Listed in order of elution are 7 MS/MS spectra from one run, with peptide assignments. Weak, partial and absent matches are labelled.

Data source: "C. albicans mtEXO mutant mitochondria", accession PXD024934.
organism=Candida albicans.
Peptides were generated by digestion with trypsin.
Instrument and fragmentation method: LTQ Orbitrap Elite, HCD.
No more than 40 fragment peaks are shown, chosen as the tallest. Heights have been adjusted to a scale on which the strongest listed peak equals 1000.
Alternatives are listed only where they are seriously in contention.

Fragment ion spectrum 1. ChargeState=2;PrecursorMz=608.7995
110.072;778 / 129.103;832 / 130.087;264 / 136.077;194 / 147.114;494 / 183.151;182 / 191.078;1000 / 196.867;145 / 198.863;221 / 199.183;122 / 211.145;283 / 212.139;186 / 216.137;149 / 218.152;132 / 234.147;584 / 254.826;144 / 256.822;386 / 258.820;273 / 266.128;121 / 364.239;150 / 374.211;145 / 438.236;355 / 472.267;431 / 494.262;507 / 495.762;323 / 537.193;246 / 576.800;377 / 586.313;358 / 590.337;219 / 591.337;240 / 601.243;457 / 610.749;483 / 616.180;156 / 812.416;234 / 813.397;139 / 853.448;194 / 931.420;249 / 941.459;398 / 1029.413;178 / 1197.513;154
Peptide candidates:
1. M[Oxidation]KETAEAALSK and a sodium ion in place of a proton (+21.982 Da), position not fixed by the fragments | 40%
Peak annotations: 129.103 is y1-H2O, 234.147 is y2, 147.114 is y1, 472.267 is y5-NH3, 941.459 is y9, 576.800 is parent-CH4SO++, 130.087 is y1-NH3, 812.416 is y8, 212.139 is b2-CH4SO, 216.137 is y2-H2O

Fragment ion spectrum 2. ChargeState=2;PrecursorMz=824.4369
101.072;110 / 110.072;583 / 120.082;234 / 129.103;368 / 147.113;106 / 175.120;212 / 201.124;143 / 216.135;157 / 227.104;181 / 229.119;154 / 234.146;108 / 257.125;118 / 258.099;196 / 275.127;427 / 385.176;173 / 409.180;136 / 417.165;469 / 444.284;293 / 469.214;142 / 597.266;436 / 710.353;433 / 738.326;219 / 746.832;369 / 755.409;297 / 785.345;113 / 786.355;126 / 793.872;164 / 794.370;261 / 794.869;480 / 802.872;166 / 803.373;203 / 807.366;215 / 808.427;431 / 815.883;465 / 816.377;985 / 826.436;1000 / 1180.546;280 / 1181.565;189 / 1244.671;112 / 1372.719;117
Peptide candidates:
1. HHQGINEIIENSKK with an M+1 precursor | 80%
Peak annotations: 816.377 is b7, 110.072 is imm. H, 275.127 is b2, 129.103 is y1-H2O, 755.409 is y13++, 385.176 is b3-H2O, 1244.671 is y11, 101.072 is imm. Q, 147.113 is y1

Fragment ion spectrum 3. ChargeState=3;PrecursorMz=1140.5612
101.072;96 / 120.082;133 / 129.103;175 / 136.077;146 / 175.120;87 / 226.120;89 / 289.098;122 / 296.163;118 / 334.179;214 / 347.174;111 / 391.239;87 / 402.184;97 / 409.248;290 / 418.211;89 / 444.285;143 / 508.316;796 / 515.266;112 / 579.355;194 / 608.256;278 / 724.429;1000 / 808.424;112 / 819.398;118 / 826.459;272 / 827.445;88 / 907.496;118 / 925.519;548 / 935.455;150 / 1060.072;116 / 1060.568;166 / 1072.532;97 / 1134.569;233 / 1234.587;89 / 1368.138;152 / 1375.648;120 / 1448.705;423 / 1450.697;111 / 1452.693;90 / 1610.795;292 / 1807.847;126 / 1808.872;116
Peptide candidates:
1. QC[Carbamidomethyl]LLGLHEIYHNNSYKPTSLDQENFIER with an M+1 precursor | 85%
Backbone bonds with an ion: 7 of 27
Protein's organism: Candida albicans
Peak annotations: 1448.705 is y12, 935.455 is y7, 136.077 is imm. Y, 120.082 is imm. F, 289.098 is b2, 1808.872 is y15-H2O, 515.266 is b4, 402.184 is b3, 101.072 is a1, 1452.693 is y24++, 1234.587 is y20++, 175.120 is y1

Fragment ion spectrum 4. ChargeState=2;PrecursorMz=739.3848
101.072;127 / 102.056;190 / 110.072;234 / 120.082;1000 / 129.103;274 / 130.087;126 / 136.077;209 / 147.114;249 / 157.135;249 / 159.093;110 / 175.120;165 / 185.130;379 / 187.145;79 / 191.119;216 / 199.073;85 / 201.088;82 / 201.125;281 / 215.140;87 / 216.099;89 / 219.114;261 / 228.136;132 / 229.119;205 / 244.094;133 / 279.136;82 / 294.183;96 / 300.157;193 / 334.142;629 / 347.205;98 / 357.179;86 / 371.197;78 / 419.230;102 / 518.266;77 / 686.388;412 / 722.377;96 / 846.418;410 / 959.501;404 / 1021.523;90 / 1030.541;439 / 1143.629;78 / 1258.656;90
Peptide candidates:
1. LAVENEVAEEVFK with an M+1 precursor | 60%
Peak annotations: 120.082 is imm. F, 185.130 is b2, 129.103 is y1-H2O, 147.114 is y1, 157.135 is a2, 300.157 is int AVE, 102.056 is imm. E, 130.087 is y1-NH3, 294.183 is y2, 722.377 is y6

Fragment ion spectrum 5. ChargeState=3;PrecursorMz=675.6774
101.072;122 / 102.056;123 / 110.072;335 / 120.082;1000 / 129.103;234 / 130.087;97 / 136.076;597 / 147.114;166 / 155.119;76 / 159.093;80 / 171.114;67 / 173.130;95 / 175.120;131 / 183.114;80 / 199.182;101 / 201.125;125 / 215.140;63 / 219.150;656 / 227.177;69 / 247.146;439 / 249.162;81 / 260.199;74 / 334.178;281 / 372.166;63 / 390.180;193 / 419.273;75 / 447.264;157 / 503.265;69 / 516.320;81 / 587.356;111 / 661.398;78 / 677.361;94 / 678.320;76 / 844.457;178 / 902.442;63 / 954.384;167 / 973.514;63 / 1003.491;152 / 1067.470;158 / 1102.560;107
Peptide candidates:
1. DSIEEHENLIEQAANALK with an M+1 precursor | 90%
Backbone bonds with an ion: 7 of 17
Protein's organism: Candida albicans
Peak annotations: 110.072 is imm. H, 129.103 is y1-H2O, 844.457 is y8, 954.384 is b8, 147.114 is y1, 1067.470 is b9, 102.056 is imm. E, 101.072 is imm. Q, 587.356 is y6, 130.087 is y1-NH3, 516.320 is y5, 260.199 is y2

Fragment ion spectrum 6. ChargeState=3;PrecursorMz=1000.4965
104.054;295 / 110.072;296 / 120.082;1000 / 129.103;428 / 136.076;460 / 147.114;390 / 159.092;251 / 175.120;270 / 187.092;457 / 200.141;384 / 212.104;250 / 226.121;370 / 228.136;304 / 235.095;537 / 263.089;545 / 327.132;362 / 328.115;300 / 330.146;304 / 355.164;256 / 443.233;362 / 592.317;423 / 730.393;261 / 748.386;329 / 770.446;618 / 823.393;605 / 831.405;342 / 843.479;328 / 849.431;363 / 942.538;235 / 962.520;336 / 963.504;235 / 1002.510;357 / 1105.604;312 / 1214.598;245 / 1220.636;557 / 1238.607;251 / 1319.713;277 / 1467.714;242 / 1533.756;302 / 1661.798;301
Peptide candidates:
1. MMLDYNPVPFDHTYILYDPNDIIAK with an M+1 precursor | 55%
Peak annotations: 120.082 is imm. F, 770.446 is y7, 263.089 is b2, 235.095 is a2, 136.076 is imm. Y, 129.103 is y1-H2O, 147.114 is y1, 200.141 is y2-H2O, 327.132 is int DPN, 443.233 is y8++, 110.072 is imm. H, 104.054 is imm. M

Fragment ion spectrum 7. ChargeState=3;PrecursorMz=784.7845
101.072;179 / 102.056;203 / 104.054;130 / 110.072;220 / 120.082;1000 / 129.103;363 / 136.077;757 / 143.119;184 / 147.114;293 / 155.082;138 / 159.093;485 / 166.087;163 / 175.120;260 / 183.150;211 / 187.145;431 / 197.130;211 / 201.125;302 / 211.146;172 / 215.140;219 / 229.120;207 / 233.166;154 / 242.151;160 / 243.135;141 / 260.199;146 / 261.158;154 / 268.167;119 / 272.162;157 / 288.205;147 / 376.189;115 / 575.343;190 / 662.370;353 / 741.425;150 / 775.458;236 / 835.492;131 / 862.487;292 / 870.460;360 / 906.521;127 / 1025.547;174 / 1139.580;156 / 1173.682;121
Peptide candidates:
1. KLEQEIEPPIGPLALVFTDIK with an M+2 precursor | 90%
Backbone bonds with an ion: 7 of 20
Protein's organism: Candida albicans
Peak annotations: 120.082 is imm. F, 129.103 is y1-H2O, 870.460 is b7, 147.114 is y1, 102.056 is imm. E, 101.072 is imm. Q, 741.425 is b6, 260.199 is y2, 835.492 is y7, 906.521 is y8, 1173.682 is y11, 268.167 is int PIG